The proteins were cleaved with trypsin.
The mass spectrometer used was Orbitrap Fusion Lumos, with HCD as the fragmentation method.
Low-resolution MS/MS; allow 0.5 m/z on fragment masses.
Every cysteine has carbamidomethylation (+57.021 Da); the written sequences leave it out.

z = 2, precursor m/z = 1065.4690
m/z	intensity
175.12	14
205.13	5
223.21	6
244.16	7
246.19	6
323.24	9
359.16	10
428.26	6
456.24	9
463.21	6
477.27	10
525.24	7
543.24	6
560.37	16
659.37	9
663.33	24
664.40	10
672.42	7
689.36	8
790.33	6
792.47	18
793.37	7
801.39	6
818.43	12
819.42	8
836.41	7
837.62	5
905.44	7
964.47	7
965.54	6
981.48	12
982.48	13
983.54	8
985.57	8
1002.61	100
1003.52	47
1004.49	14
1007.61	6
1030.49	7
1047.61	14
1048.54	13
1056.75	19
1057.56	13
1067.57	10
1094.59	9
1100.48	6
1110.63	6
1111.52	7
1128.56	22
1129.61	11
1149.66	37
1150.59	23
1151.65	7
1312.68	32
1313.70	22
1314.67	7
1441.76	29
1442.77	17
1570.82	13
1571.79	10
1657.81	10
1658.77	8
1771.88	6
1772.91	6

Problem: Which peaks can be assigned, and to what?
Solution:
  175.12 y1 +R
  477.27 y4 +NST
  663.33 y6 +GE
  792.47 y7 +E
  905.44 y8 +I
  1002.61 y9 +P
  1149.66 y10 +F
  1312.68 y11 +Y
  1441.76 y12 +E
  1570.82 y13 +E
  1657.81 y14 +S
  1771.88 y15 +N
  244.16 b2 +KD
  359.16 b3 +D
  560.37 b5 +NS
  689.36 b6 +E
  818.43 b7 +E
  981.48 b8 +Y
  1128.56 b9 +F
  985.57 y9-NH3
  456.24 b4-NH3
  543.24 b5-NH3
  672.42 b6-NH3
  801.39 b7-NH3
  964.47 b8-NH3
  1110.63 b9-H2O
  1111.52 b9-NH3
  790.33 a7
  1100.48 a9
  1056.75 precursor-H2O²⁺
  664.40 y6+i
  793.37 y7+i
  819.42 b7+i
  1003.52 y9+i
  1129.61 b9+i
  1150.59 y10+i
  1313.70 y11+i
  1442.77 y12+i
  1571.79 y13+i
  1658.77 y14+i
  1772.91 y15+i

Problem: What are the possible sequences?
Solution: KDDNSEEYFPIEGENSTR
Est. probability: 99%
Also possible: none found

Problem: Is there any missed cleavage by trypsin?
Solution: Cleavage did not occur after K1; the total is 1.

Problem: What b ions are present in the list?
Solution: b2, b3, b5, b6, b7, b8 and b9.

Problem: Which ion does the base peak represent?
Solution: m/z 1002.61 is identified as y9, representing the last 9 residues (PIEGENSTR), charge 1+.